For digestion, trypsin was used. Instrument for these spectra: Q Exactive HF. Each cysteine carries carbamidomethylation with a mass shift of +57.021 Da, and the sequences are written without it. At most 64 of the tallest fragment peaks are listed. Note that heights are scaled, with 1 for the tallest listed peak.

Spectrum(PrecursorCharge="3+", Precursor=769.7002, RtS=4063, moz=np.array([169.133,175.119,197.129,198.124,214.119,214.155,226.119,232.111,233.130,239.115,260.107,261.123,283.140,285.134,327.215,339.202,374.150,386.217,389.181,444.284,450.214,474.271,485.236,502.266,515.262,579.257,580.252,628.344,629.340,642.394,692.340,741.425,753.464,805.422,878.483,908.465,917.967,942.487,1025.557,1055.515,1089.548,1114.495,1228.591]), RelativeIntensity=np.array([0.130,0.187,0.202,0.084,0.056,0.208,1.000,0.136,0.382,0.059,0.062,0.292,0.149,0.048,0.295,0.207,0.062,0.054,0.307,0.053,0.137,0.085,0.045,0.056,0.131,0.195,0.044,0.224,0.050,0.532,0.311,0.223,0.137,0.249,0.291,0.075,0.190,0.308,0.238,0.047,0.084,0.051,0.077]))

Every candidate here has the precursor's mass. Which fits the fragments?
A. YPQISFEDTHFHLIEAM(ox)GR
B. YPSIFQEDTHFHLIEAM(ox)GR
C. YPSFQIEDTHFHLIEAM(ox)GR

Which one? A, YPQISFEDTHFHLIEAM(ox)GR. Ion matches (b and y): 10 for A, 8 for B and 8 for C.

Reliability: 99%
Fragment matches: [(175.119, "y1"), (233.130, "a2"), (261.123, "b2"), (339.202, "internal PQI"), (386.217, "y4-CH4SO"), (389.181, "b3"), (450.214, "y4"), (474.271, "a4"), (485.236, "b4-NH3"), (502.266, "b4"), (579.257, "y5"), (628.344, "y6-CH4SO"), (692.340, "y6"), (741.425, "y7-CH4SO"), (805.422, "y7"), (878.483, "y8-CH4SO"), (942.487, "y8"), (1025.557, "y9-CH4SO"), (1089.548, "y9")]